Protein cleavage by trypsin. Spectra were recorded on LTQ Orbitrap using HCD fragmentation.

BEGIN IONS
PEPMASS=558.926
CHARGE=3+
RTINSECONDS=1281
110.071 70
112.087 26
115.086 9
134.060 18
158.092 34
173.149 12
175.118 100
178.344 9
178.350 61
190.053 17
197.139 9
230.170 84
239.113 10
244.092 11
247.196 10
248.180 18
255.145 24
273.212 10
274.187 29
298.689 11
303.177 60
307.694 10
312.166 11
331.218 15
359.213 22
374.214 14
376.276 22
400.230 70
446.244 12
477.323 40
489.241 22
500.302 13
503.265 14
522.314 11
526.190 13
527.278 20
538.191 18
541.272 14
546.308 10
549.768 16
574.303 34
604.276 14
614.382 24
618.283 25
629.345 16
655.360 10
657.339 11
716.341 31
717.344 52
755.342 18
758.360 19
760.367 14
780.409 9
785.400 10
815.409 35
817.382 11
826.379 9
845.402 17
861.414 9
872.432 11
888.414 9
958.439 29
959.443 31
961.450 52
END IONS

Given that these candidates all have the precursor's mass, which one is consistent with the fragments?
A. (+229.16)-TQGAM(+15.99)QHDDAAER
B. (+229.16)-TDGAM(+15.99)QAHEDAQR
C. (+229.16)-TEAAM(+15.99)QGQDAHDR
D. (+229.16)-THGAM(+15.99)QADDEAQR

B fits best. Matched ions (b and y): 3 for A, 11 for B, 2 for C and 6 for D.

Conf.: 0.99
Marked peaks: [(110.071, "imm H"), (112.087, "imm R-17"), (158.092, "y_1-17"), (175.118, "y_1"), (230.170, "cleaved tag"), (244.092, "int. DGA"), (303.177, "y_2"), (331.218, "b_1"), (374.214, "y_3"), (446.244, "b_2"), (489.241, "y_4"), (503.265, "b_3"), (546.308, "a_4"), (574.303, "b_4"), (618.283, "y_5"), (657.339, "b_5-64"), (755.342, "y_6"), (785.400, "b_6-64"), (826.379, "y_7")]